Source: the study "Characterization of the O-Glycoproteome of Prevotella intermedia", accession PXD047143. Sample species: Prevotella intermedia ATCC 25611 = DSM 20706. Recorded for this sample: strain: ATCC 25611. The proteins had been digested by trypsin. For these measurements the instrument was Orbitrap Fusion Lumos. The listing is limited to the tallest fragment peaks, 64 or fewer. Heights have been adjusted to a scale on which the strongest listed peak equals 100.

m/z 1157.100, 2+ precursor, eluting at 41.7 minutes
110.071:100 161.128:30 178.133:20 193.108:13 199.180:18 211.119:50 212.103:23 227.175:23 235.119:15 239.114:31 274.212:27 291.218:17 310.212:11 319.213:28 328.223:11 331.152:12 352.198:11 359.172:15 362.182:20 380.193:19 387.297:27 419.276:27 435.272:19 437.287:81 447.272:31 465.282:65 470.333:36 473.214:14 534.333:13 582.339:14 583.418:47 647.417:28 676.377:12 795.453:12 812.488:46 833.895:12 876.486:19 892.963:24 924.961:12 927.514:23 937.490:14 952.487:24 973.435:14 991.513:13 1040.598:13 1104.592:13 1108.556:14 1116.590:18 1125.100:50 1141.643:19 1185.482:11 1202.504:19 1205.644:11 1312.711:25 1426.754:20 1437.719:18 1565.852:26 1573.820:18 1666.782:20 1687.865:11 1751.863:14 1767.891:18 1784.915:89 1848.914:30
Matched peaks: nothing assigned
Peptide call: unknown
Precursor neutral mass: 2312.185 Da